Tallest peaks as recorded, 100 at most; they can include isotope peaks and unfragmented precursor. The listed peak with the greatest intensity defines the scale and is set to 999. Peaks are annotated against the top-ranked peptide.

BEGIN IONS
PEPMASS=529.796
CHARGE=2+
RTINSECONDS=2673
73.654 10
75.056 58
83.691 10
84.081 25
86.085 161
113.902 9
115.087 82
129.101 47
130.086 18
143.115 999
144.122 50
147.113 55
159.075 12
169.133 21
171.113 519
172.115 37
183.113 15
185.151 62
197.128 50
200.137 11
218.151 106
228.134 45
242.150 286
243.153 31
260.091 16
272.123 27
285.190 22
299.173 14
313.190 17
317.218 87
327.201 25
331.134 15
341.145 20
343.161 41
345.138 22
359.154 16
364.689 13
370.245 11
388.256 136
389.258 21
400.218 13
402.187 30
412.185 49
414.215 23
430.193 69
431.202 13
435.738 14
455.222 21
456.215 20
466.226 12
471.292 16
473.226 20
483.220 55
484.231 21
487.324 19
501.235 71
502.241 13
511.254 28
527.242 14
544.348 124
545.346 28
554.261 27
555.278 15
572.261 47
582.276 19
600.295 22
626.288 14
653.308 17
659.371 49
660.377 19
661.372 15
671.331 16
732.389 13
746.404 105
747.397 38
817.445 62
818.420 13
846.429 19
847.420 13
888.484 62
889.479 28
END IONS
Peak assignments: 147.113 = y1, 218.151 = y2, 317.218 = y3, 388.256 = y4, 487.324 = y5, 544.348 = y6, 659.371 = y7, 746.404 = y8, 817.445 = y9, 888.484 = y10, 171.113 = b2, 242.150 = b3, 313.190 = b4, 400.218 = b5, 572.261 = b7, 671.331 = b8, 129.101 = y1-H2O, 130.086 = y1-NH3, 200.137 = y2-H2O, 370.245 = y4-H2O, 435.738 = y10-H2O++, 554.261 = b7-H2O, 143.115 = a2, 285.190 = a4, 159.075 = int. AS, 228.134 = int. GVA, 272.123 = int. DGV, 327.201 = int. GVAV, 343.161 = int. DGVA, 345.138 = int. AASD, 359.154 = int. SDGV, 84.081 = imm. K-NH3, 172.115 = b2 isotope, 243.153 = b3 isotope, 389.258 = y4 isotope, 660.377 = y7 isotope, 889.479 = y10 isotope
Peptide call: GIAASDGVAVAK (high)
Elemental formula: C45H79N13O16
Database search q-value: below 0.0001
Species: Streptococcus pneumoniae

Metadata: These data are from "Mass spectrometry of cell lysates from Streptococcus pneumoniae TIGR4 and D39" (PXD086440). The study covers Streptococcus pneumoniae TIGR4 and Streptococcus pneumoniae D39. Proteins were subjected to digestion with trypsin. The instrument in this experiment was Q Exactive HF.